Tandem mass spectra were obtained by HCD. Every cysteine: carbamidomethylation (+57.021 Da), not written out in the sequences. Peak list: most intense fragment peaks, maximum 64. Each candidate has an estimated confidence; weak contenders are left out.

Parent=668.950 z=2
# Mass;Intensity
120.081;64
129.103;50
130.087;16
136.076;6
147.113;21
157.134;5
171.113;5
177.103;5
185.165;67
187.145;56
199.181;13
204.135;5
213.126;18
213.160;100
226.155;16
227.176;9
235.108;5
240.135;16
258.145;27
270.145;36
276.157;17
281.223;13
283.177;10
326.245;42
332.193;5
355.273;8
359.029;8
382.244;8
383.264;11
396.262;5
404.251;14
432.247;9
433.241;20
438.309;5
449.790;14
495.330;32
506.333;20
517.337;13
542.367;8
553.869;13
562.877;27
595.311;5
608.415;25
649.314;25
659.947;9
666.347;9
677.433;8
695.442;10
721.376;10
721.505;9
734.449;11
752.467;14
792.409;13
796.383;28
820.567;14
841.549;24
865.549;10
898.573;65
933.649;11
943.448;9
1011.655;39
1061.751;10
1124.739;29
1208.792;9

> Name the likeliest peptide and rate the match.
* VLILGPKVIKEK: 0.99

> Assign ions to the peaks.
129.103 y1-H2O, 130.087 y1-NH3, 147.113 y1, 171.113 LG internal, 185.165 a2, 199.181 LI-CO internal, 213.160 b2, 226.155 PK internal, 227.176 LI internal, 258.145 y2-H2O, 276.157 y2, 283.177 GPK internal, 326.245 b3, 382.244 GPKV internal, 396.262 LGPK internal, 404.251 y3, 438.309 PKVI internal, 449.790 y8++, 506.333 y9++, 517.337 y4, 553.869 y10-H2O++, 562.877 y10++, 659.947 precursor-H2O++, 695.442 PKVIKE internal, 721.505 b7, 820.567 b8, 841.549 y7, 898.573 y8, 933.649 b9, 1011.655 y9, 1061.751 b10, 1124.739 y10

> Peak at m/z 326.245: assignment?
mz=326.245; ion=b3; description=the first 3 residues (VLI), charge 1+

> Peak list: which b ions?
b2, b3, b7, b8, b9 and b10.

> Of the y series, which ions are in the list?
y1, y2, y3, y4, y7, y8, y9 and y10.

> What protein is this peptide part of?
BPI fold-containing family B member 1 (BPIFB1, Q8TDL5), residues 28 to 39.